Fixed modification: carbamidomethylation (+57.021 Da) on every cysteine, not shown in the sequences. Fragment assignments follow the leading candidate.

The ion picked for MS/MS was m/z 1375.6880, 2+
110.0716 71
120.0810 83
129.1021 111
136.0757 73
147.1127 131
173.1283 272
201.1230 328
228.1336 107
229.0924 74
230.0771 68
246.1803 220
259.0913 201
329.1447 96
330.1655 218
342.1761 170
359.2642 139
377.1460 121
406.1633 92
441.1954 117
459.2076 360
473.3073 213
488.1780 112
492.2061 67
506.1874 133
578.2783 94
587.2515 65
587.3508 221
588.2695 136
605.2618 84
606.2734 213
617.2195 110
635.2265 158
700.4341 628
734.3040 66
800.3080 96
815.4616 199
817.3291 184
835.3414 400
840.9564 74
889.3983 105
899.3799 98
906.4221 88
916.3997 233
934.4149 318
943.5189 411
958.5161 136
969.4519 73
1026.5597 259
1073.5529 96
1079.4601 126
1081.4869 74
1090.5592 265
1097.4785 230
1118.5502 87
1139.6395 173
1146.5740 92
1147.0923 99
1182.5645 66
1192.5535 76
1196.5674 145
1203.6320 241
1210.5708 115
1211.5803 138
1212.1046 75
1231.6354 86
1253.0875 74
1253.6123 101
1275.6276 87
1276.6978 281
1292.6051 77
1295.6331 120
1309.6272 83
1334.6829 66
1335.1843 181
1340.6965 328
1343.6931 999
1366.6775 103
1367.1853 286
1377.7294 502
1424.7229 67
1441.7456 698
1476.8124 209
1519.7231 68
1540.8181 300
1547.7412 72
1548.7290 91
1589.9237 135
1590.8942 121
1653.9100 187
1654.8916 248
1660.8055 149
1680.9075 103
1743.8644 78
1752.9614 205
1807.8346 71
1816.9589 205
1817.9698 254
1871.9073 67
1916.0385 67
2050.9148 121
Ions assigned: [(147.1127, "y1"), (246.1803, "y2"), (359.2642, "y3"), (473.3073, "y4"), (587.3508, "y5"), (700.4341, "y6"), (815.4616, "y7"), (943.5189, "y9"), (1090.5592, "y10"), (1203.6320, "y11"), (1340.6965, "y12"), (1441.7456, "y13"), (1540.8181, "y14"), (1653.9100, "y15"), (1816.9589, "y16"), (1916.0385, "y17"), (958.5161, "y17^2+"), (1146.5740, "y20^2+"), (1275.6276, "y22^2+"), (201.1230, "b2"), (330.1655, "b3"), (459.2076, "b4"), (606.2734, "b5"), (835.3414, "b7"), (934.4149, "b8"), (1097.4785, "b9"), (1210.5708, "b10"), (1309.6272, "b11"), (1547.7412, "b13"), (1660.8055, "b14"), (1196.5674, "b21^2+"), (1253.0875, "b22^2+"), (129.1021, "y1-H2O"), (1026.5597, "y10-CH4SO"), (1139.6395, "y11-CH4SO"), (1276.6978, "y12-CH4SO"), (1424.7229, "y13-NH3"), (1476.8124, "y14-CH4SO"), (1752.9614, "y16-CH4SO"), (441.1954, "b4-H2O"), (588.2695, "b5-H2O"), (817.3291, "b7-H2O"), (916.3997, "b8-H2O"), (1079.4601, "b9-H2O"), (1192.5535, "b10-H2O"), (1292.6051, "b11-NH3"), (1743.8644, "b15-CH4SO"), (1871.9073, "b17-CH4SO"), (173.1283, "a2"), (578.2783, "a5"), (906.4221, "a8"), (1182.5645, "a10"), (1343.6931, "precursor-CH4SO^2+"), (1366.6775, "precursor-H2O^2+"), (1367.1853, "precursor-NH3^2+"), (228.1336, "int. LN"), (229.0924, "int. NN"), (230.0771, "int. ND"), (259.0913, "int. EE"), (329.1447, "int. NDV"), (342.1761, "int. LNN"), (377.1460, "int. FND"), (406.1633, "int. EEF"), (492.2061, "int. NDVY"), (506.1874, "int. EFND"), (110.0716, "imm H"), (120.0810, "imm F"), (136.0757, "imm Y"), (1211.5803, "b10 isotope"), (1817.9698, "y16 isotope")]
Peptide call: SLEEFNDVYLVTHLM(ox)GADLNNIVK - 0.99
Mods: oxidation on M15; Calculated monoisotopic mass: 2749.3633 Da; Mass error: -0.7 ppm; Intensity explained: 80%; Backbone bonds with an ion: 20 of 23; Precursor neutral mass: 2749.361 Da; Residues the ladder does not order: S1-L2, N6-D7, G16-A17

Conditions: In terms of species, the sample is from Homo sapiens. The enzyme used for digestion was trypsin. Fragmentation: HCD.